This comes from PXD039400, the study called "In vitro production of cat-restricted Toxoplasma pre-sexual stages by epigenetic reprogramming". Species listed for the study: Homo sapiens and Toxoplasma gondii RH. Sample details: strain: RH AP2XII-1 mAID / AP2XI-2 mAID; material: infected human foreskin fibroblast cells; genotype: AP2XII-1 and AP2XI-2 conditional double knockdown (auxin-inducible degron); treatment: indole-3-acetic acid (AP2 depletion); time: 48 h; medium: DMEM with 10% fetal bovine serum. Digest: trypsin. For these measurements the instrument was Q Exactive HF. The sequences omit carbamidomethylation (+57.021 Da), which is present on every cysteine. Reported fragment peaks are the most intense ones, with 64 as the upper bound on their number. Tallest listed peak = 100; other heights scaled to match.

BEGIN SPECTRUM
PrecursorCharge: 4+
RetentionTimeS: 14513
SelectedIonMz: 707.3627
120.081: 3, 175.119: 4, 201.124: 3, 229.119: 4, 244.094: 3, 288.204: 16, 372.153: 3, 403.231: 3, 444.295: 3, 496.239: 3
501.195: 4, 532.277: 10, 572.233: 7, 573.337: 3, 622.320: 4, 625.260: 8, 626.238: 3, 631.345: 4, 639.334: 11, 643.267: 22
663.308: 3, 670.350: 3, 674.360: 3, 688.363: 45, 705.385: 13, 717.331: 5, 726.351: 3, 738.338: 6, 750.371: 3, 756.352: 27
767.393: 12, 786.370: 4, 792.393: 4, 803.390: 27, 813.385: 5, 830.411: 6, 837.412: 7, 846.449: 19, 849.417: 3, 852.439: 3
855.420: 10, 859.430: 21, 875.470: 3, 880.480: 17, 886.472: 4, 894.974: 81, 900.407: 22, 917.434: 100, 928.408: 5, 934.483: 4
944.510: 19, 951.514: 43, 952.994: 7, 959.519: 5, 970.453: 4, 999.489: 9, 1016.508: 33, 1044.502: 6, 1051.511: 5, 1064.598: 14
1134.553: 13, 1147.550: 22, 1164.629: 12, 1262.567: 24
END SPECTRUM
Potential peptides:
* ATVEDLGDYLHNTGYLIALQNHVNR (confidence 0.90)
Modifications: none
Error: +4.3 ppm
Bonds covered: 7 of 24
Observed mass: 2825.422 Da
Assigned peaks: 175.119 y(1), 639.334 y(5), 750.371 y(6)-NH3, 767.393 y(6), 875.470 y(15)^2, 880.480 y(7), 934.483 y(8)-NH3, 951.514 y(8), 1064.598 y(9)